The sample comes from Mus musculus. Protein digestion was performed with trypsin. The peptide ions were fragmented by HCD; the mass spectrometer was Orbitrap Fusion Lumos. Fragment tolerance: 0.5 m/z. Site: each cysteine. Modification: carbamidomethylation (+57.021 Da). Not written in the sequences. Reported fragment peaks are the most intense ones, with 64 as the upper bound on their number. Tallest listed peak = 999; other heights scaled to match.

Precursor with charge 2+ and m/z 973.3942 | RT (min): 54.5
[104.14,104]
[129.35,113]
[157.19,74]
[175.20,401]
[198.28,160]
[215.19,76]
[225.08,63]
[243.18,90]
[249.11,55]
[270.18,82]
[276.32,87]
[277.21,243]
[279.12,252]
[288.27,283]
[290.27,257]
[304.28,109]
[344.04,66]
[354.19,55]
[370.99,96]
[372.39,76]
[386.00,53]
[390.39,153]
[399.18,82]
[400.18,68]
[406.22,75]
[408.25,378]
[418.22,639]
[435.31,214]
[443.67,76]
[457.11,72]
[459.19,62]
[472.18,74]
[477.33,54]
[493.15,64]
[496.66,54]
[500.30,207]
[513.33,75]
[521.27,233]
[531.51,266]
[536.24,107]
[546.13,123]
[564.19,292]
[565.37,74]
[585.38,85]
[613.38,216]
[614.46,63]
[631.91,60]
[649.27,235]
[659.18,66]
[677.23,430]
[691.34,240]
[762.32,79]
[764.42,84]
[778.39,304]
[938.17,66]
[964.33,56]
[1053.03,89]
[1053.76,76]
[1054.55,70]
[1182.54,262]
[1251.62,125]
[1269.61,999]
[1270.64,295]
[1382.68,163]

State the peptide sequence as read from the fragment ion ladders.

The uncharged mass of the precursor at m/z 973.3942 (2+) is 1944.774 Da.

y ions, from the C-terminus, starting at water plus a proton (19.018):
y1 175.20: +156.18 = R
y2 290.27: +115.07 = D
y3 418.22: +127.95 = K/Q
y4 531.51: +113.29 = L/I
y5 691.34: +159.83 = C(+57.02)
y6 778.39: +87.05 = S
y? 1182.54: +404.15 = a gap of unknown composition
y? 1269.61: +87.07 = S
y? 1382.68: +113.07 = L/I
MH+ exceeds the last y ion by 563.10, corresponding to a gap of unknown composition

b series from the N-terminal end, starting value H+ (1.007):
b? 288.27: +287.26 = a gap that fits M + R, or T + W (order open)
b? 435.31: +147.04 = possibly F, or M(+15.99)
b? 564.19: +128.88 = E
b? 677.23: +113.04 = L/I
b? 764.42: +87.19 = S

From these steps alone: [287.26][147.04]ELS[404.15]SCL(K/Q)DR. I and L are not distinguished.

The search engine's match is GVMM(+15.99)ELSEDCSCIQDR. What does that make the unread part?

287.26 Da is GVM, whose residues add up to 287.130.
147.04 Da is M(+15.99), whose residues add up to 147.035.
404.15 Da is EDC(+57.02), whose residues add up to 404.100.
Whole peptide: calculated 1944.769 Da, measured 1944.774.

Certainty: high, 85%
Alternative assignments: GVM(+15.99)MELSEDCSCIQDR - very low, 10%
Ions assigned (first sequence): y1 at 175.20 | y2 at 290.27 | y3 at 418.22 | y4 at 531.51 | y5 at 691.34 | y6 at 778.39 | y9 at 1182.54 | y10 at 1269.61 | y11 at 1382.68 | b3 at 288.27 | b4 at 435.31 | b5 at 564.19 | b6 at 677.23 | b7 at 764.42 | y4-18 at 513.33 | y10-18 at 1251.62 | b3-18 at 270.18 | a5 at 536.24 | imm. M at 104.14 | b5 M+1 at 565.37 | y10 M+1 at 1270.64